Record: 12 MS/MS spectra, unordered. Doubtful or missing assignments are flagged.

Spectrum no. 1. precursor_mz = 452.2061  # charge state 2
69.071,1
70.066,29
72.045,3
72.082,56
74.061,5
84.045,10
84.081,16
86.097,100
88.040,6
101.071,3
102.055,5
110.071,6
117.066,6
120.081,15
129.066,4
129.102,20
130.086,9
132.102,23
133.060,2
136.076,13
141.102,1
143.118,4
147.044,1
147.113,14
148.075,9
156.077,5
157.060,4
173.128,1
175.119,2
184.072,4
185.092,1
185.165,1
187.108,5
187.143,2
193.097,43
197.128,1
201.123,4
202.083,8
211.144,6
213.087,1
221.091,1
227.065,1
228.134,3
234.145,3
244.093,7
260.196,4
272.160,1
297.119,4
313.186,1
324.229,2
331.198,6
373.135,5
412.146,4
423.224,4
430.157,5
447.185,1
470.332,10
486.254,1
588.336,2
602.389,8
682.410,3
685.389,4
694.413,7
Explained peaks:
  132.102 y1 +L
  244.093 b2 +DQ
  373.135 b3 +E
  430.157 b4 +G
  227.065 b2-NH3
  412.146 b4-H2O
  88.040 a1
  72.082 Imm-V
  84.045 Imm-E-H2O
  86.097 Imm-L/I
  101.071 Imm-Q
  102.055 Imm-E
Candidate sequences:
* DQEGQDVL (35%)

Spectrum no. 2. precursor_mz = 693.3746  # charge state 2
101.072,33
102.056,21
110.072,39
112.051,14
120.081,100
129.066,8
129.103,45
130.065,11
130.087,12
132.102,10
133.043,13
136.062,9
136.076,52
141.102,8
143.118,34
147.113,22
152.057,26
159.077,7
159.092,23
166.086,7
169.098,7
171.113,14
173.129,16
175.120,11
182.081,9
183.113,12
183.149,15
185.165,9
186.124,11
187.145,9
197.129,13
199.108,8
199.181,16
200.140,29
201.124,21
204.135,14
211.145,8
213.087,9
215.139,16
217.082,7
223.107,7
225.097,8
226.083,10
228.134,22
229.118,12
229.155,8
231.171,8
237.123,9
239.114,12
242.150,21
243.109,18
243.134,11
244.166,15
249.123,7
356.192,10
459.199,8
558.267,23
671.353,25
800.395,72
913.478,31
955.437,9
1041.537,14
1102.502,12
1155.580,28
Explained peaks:
  231.171 y2 +IV
  239.114 b2 +HT
  459.199 b4 +GY
  558.267 b5 +V
  671.353 b6 +I
  800.395 b7 +E
  913.478 b8 +L
  1041.537 b9 +Q
  1155.580 b10 +N
  356.192 internal-LQN
  101.072 Imm-Q
  102.056 Imm-E
  110.072 Imm-H
  136.076 Imm-Y
Candidate sequences:
* HTGYVIELQNIV (99%)
Elemental formula: C63H100N16O19 | Calculated mass: 1384.7351 Da | Precursor mass error: -0.3 ppm | Specificity: one end was not made by the enzyme

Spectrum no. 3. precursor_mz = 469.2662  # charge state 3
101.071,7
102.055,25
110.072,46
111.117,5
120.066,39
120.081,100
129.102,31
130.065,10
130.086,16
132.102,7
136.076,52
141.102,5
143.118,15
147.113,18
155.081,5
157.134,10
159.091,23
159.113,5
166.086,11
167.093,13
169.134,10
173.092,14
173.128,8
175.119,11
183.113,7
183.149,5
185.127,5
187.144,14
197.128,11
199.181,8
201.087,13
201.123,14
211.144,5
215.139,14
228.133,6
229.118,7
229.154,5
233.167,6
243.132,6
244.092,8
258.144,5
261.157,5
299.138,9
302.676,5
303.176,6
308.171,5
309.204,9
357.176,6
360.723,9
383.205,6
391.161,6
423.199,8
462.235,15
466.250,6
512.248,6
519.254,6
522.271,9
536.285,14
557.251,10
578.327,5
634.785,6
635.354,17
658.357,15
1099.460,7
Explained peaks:
  147.113 y1 +K
  462.235 y3 +WE
  658.357 y5 +PV
  229.118 b2 +LD
  536.285 b4 +LH(cam)
  635.354 b5 +V
  129.102 y1-H2O
  130.086 y1-NH3
  258.144 y2-H2O
  201.123 a2
  383.205 internal-PVW
  423.199 internal-DLH(cam)
  512.248 internal-PVWE
  522.271 internal-DLH(cam)V
  102.055 Imm-E
  110.072 Imm-H
  159.091 Imm-W
Candidate sequences:
* LDLH(cam)VIPVWEK (55%)
* (cam)-LDLHVIPVWEK (15%)
Localization is not certain.

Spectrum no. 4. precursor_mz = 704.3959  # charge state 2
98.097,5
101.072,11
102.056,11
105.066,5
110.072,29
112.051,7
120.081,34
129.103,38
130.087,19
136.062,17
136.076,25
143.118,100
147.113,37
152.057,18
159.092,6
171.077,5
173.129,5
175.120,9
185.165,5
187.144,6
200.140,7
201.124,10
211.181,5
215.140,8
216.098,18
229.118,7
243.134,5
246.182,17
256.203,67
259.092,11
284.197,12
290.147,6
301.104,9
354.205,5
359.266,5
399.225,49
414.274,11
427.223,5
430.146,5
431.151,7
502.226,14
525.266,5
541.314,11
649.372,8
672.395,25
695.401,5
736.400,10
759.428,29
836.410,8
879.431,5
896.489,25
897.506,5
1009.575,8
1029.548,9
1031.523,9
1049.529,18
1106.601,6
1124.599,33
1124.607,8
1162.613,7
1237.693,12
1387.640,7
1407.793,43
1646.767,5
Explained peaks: no assignments
Candidate sequences: none found

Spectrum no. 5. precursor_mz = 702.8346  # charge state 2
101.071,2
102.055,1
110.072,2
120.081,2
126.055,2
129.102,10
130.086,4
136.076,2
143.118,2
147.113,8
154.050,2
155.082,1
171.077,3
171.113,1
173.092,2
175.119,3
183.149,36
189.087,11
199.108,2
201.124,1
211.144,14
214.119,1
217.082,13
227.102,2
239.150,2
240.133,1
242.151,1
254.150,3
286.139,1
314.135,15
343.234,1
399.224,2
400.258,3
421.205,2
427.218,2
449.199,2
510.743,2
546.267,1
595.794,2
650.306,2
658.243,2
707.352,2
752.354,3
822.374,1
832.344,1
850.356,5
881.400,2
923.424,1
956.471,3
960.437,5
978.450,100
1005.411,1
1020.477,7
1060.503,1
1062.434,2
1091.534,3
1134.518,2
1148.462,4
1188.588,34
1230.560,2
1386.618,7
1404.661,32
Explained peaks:
  147.113 y1 +K
  343.234 y3 +PV
  400.258 y4 +G
  881.400 y8
  978.450 y9 +P
  1091.534 y10 +I
  546.267 y10++
  1188.588 y11 +P
  217.082 b2 +SE
  314.135 b3 +P
  427.218 b4 +I
  1005.411 b9
  1062.434 b10 +G
  129.102 y1-H2O
  130.086 y1-NH3
  960.437 y9-H2O
  189.087 a2
  286.139 a3
  399.224 a4
  1404.661 precursor
  155.082 internal-GP
  183.149 internal-PI-CO
  199.108 internal-EP-CO
  211.144 internal-PI
  227.102 internal-EP
  254.150 internal-GPV
  449.199 internal-IPE(na)S
  102.055 Imm-E
Candidate sequences:
* SEPIPESNEGPVK with a sodium ion in place of a proton (+21.982 Da) (unlocalised) (90%)

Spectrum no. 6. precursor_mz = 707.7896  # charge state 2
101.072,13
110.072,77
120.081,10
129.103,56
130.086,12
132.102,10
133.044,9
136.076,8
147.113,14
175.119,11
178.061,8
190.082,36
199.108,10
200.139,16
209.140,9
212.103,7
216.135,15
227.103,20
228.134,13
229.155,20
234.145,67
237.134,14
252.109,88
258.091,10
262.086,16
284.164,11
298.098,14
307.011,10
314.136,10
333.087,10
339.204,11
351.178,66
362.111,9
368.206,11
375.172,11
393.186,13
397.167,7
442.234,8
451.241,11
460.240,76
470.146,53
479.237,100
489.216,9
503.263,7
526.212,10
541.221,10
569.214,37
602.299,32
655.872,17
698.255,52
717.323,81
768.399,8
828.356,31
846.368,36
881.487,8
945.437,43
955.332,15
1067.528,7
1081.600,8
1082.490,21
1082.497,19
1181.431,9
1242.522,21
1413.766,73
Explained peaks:
  147.113 y1 +K
  234.145 y2 +S
  460.240 y4 +PE
  717.323 y6 +PC(cam)
  846.368 y7 +E
  945.437 y8 +V
  1082.490 y9 +H
  1242.522 y10 +C(cam)
  333.087 b2 +(cam)-DC(cam)
  470.146 b3 +H
  569.214 b4 +V
  698.255 b5 +E
  955.332 b7 +PC(cam)
  1181.431 b9 +PE
  129.103 y1-H2O
  130.086 y1-NH3
  216.135 y2-H2O
  442.234 y4-H2O
  828.356 y7-H2O
  541.221 a4
  199.108 internal-EP-CO
  209.140 internal-HV-CO
  227.103 internal-EP
  237.134 internal-HV
  258.091 internal-PC(cam)
  298.098 internal-C(cam)H
  314.136 internal-PES
  397.167 internal-C(cam)HV
  526.212 internal-C(cam)HVE
  110.072 Imm-H
  133.044 Imm-C(cam)
Candidate sequences:
* (cam)-DC(cam)HVEPC(cam)PESK (80%)
* D(cam)C(cam)HVEPC(cam)PESK (5%)
Localization is not certain.

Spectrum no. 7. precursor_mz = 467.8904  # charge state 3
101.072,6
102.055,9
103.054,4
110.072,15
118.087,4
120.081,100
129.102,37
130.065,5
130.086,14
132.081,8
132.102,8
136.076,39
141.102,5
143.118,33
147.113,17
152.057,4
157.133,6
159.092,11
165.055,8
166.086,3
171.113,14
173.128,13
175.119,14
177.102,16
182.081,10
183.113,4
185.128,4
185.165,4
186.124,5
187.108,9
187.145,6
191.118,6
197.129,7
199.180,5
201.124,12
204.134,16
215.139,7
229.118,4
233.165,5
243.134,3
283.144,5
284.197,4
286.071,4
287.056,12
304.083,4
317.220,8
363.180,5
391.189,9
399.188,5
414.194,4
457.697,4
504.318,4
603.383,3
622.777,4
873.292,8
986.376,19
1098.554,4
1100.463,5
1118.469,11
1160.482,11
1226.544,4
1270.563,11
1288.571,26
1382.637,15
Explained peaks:
  147.113 y1 +K
  204.134 y2 +G
  317.220 y3 +L
  457.697 y8++
  1118.469 y10 +FG
  1288.571 y12 +GI
  171.113 b2 +LG
  284.197 b3 +I
  986.376 b9
  129.102 y1-H2O
  130.086 y1-NH3
  186.124 y2-H2O
  187.108 y2-NH3
  1100.463 y10-H2O
  1270.563 y12-H2O
  143.118 a2
  102.055 Imm-E
  120.081 Imm-F
Candidate sequences:
* LGIFGDTEDVLGK with a calcium ion in place of two protons (+37.947 Da) (unlocalised) (90%)

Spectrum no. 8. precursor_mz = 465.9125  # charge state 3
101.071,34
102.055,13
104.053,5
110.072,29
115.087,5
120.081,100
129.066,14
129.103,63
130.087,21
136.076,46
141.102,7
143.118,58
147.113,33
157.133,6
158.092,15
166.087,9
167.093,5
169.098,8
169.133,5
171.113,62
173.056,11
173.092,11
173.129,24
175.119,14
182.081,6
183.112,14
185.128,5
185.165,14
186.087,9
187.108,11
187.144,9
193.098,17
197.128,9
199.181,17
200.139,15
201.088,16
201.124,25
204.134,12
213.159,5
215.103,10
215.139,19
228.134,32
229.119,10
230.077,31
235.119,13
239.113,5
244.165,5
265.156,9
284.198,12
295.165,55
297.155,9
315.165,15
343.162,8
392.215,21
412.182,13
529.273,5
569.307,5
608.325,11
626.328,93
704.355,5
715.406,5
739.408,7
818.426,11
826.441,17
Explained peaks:
  147.113 y1 +K
  529.273 y4 +H(cam)ST
  626.328 y5 +P
  739.408 y6 +I
  826.441 y7 +S
  129.066 b2 +GA
  228.134 b3 +V
  343.162 b4 +D
  129.103 y1-H2O
  130.087 y1-NH3
  101.071 a2
  200.139 a3
  315.165 a4
  230.077 internal-DGG
  110.072 Imm-H
Candidate sequences:
* GAVDGGLSIPH(cam)STK (40%)

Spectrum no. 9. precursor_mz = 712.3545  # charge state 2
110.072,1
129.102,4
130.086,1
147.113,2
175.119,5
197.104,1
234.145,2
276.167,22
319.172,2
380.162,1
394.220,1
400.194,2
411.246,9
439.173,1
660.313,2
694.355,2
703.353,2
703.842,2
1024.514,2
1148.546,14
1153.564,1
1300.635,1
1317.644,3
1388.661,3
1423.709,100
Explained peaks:
  175.119 y1 +R
  276.167 y2 +T
  1024.514 y10
  1153.564 y11 +E
  400.194 b3 +(cam)-GRE
  1148.546 b11
  703.353 precursor-H2O++
  703.842 precursor-NH3++
  1423.709 precursor
  110.072 Imm-H
Candidate sequences:
* (cam)-GREPGAHSALDTR (30%)
* GRE(cam)PGAHSALDTR (5%)
Localization is not certain.

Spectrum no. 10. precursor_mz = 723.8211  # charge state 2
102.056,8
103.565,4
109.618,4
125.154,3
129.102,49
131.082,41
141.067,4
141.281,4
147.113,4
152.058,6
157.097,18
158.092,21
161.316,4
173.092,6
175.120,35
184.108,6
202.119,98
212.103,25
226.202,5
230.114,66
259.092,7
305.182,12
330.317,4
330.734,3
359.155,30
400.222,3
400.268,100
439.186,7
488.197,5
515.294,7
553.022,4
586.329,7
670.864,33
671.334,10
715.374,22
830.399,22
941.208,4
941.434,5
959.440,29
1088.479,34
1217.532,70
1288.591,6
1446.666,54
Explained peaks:
  175.120 y1 +R
  400.268 y3 +PK
  515.294 y4 +D
  586.329 y5 +A
  715.374 y6 +E
  830.399 y7 +D
  959.440 y8 +E
  1088.479 y9 +E
  1217.532 y10 +E
  230.114 b2 +(cam)-TA
  359.155 b3 +E
  488.197 b4 +E
  158.092 y1-NH3
  941.434 y8-H2O
  212.103 b2-H2O
  131.082 a1
  202.119 a2
  259.092 internal-EE
  102.056 Imm-E
Candidate sequences:
* (cam)-TAEEEDEADPKR (70%)

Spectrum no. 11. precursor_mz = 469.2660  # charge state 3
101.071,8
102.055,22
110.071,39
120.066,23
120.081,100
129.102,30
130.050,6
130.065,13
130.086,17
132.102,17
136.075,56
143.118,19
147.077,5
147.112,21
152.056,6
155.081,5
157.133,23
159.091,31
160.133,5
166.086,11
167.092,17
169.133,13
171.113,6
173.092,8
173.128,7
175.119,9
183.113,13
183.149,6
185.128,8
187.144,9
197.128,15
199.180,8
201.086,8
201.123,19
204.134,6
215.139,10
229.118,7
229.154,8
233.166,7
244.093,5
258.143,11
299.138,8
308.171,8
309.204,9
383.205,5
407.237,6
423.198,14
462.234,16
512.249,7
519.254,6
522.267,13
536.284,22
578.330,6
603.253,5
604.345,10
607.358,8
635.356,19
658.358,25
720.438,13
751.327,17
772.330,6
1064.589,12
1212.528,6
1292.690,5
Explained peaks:
  147.112 y1 +K
  462.234 y3 +WE
  658.358 y5 +PV
  1064.589 y8 +H(cam)VI
  1292.690 y10 +DL
  229.118 b2 +LD
  536.284 b4 +LH(cam)
  635.356 b5 +V
  129.102 y1-H2O
  130.086 y1-NH3
  258.143 y2-H2O
  201.123 a2
  607.358 a5
  383.205 internal-PVW
  407.237 internal-LH(cam)V
  423.198 internal-DLH(cam)
  512.249 internal-PVWE
  522.267 internal-DLH(cam)V
  102.055 Imm-E
  110.071 Imm-H
  159.091 Imm-W
Candidate sequences:
* LDLH(cam)VIPVWEK (65%)
* (cam)-LDLHVIPVWEK (10%)
Localization is not certain.

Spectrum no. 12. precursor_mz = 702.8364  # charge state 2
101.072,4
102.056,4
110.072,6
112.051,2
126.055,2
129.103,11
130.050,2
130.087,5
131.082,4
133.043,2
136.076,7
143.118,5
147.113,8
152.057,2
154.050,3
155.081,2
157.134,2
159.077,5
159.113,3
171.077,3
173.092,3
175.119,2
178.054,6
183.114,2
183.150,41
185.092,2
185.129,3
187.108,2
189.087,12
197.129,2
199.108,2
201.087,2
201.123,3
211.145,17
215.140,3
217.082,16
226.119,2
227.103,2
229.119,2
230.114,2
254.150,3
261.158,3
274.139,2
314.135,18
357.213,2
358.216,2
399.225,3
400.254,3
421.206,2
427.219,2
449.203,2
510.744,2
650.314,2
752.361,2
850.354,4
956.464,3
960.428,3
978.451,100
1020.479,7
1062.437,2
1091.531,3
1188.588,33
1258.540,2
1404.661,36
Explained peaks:
  147.113 y1 +K
  400.254 y4 +GPV
  752.361 y7 +SNE(na)
  978.451 y9 +PE
  1091.531 y10 +I
  1188.588 y11 +P
  217.082 b2 +SE
  314.135 b3 +P
  427.219 b4 +I
  1062.437 b10
  129.103 y1-H2O
  130.087 y1-NH3
  650.314 y12-H2O++
  189.087 a2
  399.225 a4
  1404.661 precursor
  155.081 internal-GP
  183.150 internal-PI-CO
  197.129 internal-PV
  199.108 internal-EP-CO
  211.145 internal-PI
  227.103 internal-EP
  254.150 internal-GPV
  102.056 Imm-E
Candidate sequences:
* SEPIPESNEGPVK with a sodium ion in place of a proton (+21.982 Da) (unlocalised) (90%)

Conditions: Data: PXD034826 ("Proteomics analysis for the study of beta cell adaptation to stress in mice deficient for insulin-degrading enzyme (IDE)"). The biological source of the sample is Mus musculus. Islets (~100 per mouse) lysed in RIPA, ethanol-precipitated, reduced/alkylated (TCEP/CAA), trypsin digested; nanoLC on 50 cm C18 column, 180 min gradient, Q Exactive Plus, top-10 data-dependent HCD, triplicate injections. The enzyme used for digestion was trypsin. Fragments with a clear isotope pattern were recalculated as singly charged ions.